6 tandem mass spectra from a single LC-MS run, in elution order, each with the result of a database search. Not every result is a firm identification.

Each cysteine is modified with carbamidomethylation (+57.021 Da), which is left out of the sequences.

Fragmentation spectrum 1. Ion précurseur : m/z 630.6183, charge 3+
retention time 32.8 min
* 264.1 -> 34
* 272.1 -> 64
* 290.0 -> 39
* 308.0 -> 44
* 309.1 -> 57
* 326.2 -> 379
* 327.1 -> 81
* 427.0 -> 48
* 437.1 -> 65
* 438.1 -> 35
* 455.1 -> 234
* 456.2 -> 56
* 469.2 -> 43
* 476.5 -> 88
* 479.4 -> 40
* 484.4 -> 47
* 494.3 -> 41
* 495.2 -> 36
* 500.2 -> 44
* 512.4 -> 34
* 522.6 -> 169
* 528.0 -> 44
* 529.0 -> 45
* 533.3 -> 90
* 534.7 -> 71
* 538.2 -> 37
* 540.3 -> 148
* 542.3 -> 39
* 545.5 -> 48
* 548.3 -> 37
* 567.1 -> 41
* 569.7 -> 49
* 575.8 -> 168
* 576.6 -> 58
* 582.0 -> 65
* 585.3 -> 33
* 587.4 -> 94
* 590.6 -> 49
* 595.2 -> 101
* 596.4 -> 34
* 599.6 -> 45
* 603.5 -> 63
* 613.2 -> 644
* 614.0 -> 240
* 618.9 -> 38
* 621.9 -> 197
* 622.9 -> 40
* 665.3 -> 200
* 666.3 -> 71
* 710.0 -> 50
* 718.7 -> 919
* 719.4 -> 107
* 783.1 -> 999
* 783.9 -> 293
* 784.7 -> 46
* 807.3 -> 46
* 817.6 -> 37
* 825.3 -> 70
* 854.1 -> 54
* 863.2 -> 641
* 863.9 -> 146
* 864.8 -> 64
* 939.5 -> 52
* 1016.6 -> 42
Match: HQRTNTNVNCPIECF
Match confidence: firm
Not ruled out: -
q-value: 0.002
Fragment annotation: 783.1 [b13^2+]; 718.7 [b12^2+]; 613.2 [b10^2+]; 863.2 [b14^2+]; 326.2 [y2]; 455.1 [y3]; 665.3 [y5]; 522.6 [b13^3+]; 575.8 [b14^3+]; 533.3 [b9^2+]; 476.5 [b8^2+]; 666.3 [y5 iso1]; 825.3 [y6]; 437.1 [y3-H2O]; 456.2 [y3 iso1]; 807.3 [y6-H2O]

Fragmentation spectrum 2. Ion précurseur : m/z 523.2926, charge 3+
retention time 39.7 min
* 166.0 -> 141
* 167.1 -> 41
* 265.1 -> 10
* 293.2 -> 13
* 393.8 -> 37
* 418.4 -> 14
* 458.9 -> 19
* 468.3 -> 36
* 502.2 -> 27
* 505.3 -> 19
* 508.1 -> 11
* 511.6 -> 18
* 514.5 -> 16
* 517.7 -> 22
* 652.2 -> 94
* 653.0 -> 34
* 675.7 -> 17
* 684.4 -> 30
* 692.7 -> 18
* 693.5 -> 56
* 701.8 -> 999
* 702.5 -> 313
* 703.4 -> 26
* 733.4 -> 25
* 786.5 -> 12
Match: KHTLNQIDSVKVW
Match confidence: speculative
Not ruled out: -
Fragment annotation: 652.2 [y11^2+]; 733.4 [y6]; 517.7 [precursor-H2O^3+]

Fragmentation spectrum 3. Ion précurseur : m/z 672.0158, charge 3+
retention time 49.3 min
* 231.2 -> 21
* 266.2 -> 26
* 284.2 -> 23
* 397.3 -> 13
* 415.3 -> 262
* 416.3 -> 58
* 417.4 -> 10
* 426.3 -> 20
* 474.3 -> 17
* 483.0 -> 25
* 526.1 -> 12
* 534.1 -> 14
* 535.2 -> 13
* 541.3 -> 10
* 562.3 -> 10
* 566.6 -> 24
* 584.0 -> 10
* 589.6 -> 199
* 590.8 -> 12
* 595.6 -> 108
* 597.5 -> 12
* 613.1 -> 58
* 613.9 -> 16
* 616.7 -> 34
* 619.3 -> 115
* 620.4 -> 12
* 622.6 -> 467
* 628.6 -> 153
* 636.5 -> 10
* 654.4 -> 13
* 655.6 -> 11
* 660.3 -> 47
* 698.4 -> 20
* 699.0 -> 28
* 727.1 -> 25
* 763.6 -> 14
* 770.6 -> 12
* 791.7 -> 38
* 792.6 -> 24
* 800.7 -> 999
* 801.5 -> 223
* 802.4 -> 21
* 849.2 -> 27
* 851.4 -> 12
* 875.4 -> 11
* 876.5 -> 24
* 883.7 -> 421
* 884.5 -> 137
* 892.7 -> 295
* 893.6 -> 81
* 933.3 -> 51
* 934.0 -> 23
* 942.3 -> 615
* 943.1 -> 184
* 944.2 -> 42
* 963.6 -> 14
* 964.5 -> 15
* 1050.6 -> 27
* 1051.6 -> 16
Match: KYKN(deam)NSDISSTRGFPSVL
Match confidence: tentative
Not ruled out: KYKNN(deam)SDISSTRGFPSVL (speculative)
Fragment annotation (top candidate): 800.7 [b14^2+]; 942.3 [b17^2+]; 883.7 [b16-H2O^2+]; 892.7 [b16^2+]; 415.3 [y4]; 589.6 [b16-H2O^3+]; 628.6 [b17^3+]; 619.3 [y6]; 595.6 [b16^3+]; 416.3 [y4 iso1]; 849.2 [b15^2+]; 1050.6 [y10]; 727.1 [b13^2+]; 876.5 [y8]; 231.2 [y2]; 698.4 [b12^2+]; 620.4 [y6 iso1]

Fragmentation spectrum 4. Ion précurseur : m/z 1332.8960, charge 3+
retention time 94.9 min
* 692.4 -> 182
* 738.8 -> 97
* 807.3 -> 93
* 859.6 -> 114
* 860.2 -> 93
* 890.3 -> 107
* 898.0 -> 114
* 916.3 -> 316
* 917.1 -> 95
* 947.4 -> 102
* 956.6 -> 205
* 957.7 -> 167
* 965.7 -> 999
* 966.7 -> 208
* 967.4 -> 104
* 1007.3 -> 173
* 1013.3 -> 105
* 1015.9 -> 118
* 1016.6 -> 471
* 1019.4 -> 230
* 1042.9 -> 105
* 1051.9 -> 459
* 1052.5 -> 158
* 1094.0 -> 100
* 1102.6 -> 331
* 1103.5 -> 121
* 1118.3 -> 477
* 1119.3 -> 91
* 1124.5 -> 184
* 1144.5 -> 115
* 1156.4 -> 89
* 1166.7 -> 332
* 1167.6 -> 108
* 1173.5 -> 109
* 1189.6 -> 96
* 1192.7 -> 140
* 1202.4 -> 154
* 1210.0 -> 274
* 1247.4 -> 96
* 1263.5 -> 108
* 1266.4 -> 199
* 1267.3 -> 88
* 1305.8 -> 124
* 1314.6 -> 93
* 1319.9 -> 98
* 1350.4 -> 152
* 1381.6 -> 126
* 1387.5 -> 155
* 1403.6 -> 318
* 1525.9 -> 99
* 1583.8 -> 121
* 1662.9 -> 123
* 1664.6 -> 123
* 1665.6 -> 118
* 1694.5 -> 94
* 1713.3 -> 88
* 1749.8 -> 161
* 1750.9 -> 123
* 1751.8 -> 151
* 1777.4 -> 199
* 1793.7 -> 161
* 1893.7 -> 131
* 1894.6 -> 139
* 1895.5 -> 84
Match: CKKCDPTEVELDN(deam)QIVTATQSN(deam)ICDEDSATETCY
Match confidence: tentative
Not ruled out: CKKCDPTEVELDNQ(deam)IVTATQSN(deam)ICDEDSATETCY (speculative)
Fragment annotation (top candidate): 965.7 [b16^2+]; 1118.3 [b9]; 1016.6 [b17^2+]; 1051.9 [b18^2+]; 1166.7 [b20^2+]; 1102.6 [b19^2+]; 1403.6 [b24^2+]; 916.3 [b15^2+]; 1210.0 [b21^2+]; 1019.4 [b8]; 692.4 [b5]; 1793.7 [y15]; 1350.4 [y11]; 1662.9 [b29^2+]; 1583.8 [b27^2+]; 1665.6 [y14]; 890.3 [b7]; 807.3 [b21^3+]; 1119.3 [b9 iso1]; 1713.3 [b30^2+]

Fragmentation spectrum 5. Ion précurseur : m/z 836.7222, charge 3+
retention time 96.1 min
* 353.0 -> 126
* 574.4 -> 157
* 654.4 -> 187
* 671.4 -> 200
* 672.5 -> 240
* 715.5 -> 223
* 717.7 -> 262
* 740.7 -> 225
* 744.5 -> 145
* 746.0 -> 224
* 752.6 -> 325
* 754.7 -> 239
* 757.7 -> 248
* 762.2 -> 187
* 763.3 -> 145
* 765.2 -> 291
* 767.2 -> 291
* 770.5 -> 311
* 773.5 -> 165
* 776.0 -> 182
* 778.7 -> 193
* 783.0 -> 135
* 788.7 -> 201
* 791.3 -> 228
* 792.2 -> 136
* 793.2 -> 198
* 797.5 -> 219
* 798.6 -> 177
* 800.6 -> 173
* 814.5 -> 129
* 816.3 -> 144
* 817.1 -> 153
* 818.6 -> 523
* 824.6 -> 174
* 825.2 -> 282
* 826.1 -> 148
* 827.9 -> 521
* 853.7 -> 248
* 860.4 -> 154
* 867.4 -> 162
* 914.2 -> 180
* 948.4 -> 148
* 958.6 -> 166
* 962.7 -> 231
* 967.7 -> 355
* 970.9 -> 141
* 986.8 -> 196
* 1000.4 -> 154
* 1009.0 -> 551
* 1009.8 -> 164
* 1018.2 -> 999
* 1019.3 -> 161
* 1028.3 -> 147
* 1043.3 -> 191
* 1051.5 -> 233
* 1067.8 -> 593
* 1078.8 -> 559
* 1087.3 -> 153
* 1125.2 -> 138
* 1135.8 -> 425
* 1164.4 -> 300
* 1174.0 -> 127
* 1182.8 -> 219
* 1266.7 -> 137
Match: SGN(deam)DVTDISDDRFPKPPEIANGY
Match confidence: fair
Not ruled out: -
Fragment annotation: 1018.2 [y18^2+]; 1067.8 [y19^2+]; 1078.8 [b20^2+]; 1135.8 [b21^2+]; 967.7 [y17^2+]; 752.6 [y13^2+]; 1164.4 [b22^2+]; 825.2 [b15^2+]; 853.7 [y15^2+]; 1182.8 [y21^2+]; 986.8 [b18^2+]; 1043.3 [b19^2+]; 860.4 [y8]; 1125.2 [y20^2+]; 353.0 [y3]

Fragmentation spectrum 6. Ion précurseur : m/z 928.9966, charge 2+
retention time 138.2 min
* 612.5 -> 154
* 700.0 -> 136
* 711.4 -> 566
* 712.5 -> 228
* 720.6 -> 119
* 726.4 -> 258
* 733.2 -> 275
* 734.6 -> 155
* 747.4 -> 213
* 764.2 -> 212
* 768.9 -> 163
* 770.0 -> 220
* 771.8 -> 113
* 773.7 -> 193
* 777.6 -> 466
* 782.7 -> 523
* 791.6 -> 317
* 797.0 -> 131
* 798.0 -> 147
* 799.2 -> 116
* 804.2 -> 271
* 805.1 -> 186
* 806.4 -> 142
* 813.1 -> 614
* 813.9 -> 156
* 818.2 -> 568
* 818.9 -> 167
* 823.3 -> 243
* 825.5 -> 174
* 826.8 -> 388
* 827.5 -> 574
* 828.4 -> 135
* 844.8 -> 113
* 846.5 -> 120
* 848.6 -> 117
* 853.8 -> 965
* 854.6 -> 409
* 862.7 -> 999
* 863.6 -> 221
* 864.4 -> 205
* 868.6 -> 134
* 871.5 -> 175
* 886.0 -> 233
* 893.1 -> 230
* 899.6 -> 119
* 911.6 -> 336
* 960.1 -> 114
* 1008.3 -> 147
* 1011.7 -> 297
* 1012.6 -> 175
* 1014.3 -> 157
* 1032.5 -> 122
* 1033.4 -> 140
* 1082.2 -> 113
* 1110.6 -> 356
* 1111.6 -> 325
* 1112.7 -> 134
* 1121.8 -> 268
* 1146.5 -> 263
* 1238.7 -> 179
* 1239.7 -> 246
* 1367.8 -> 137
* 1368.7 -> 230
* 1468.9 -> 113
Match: ARVTALVNWVQ(deam)QTLAAN(deam)
Match confidence: tentative
Not ruled out: ARVTALVNWVQQ(deam)TLAAN(deam) (tentative); ARVTALVNWVQ(deam)Q(deam)TLAAN (speculative)
Fragment annotation (top candidate): 862.7 [b16^2+]; 711.4 [b7]; 1110.6 [b10]; 791.6 [b14^2+]; 1011.7 [b9]; 1146.5 [y10]; 1239.7 [b11]; 712.5 [b7 iso1]; 747.4 [y7]; 1012.6 [b9 iso1]; 825.5 [b8]; 612.5 [b6]; 1367.8 [b12]; 1032.5 [y9]; 846.5 [y8]

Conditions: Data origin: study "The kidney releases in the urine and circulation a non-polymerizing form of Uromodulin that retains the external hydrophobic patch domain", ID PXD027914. This one is from Homo sapiens. The sample: method: Orbitrap Fusion Lumos, chymotrypsin digest, CID. Enzymatic digestion was performed using chymotrypsin. Fragmented using CID. The fragment scans are low resolution (about ±0.5 m/z).